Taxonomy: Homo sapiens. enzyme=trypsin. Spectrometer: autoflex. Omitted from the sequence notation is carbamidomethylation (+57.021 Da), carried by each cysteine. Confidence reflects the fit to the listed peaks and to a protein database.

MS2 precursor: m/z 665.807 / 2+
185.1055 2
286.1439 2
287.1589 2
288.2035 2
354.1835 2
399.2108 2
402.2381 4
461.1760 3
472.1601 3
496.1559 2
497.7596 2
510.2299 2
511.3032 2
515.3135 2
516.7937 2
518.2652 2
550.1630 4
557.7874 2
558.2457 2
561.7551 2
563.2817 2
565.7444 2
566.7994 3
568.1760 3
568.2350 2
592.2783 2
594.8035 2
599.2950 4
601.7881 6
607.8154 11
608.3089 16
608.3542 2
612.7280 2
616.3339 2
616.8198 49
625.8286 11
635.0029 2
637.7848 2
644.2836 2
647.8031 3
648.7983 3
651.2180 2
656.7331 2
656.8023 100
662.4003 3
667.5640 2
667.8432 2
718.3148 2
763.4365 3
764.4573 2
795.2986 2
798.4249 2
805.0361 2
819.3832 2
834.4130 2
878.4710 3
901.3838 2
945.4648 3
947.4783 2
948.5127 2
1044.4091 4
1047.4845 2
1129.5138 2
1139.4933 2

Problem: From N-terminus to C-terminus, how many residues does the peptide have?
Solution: The peptide has 10 residues.

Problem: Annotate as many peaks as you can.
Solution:
precursor-H2O²⁺	656.8023
precursor-H3PO4²⁺	616.8198
y3	402.2381
b4-H2O	550.1630
y7	878.4710
y6	763.4365
b4	568.1760
y5	662.4003
b6-H3PO4	718.3148
b5-H2O	651.2180
y8-H3PO4	947.4783
y9-H2O²⁺	592.2783
b9-NH3	1139.4933
y2	288.2035

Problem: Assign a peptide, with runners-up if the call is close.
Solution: ERS[Phospho]DTFINLR
Reliability: 0.99

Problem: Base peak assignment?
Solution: The peak at m/z 656.8023 is precursor-H2O²⁺: the whole peptide after loss of water.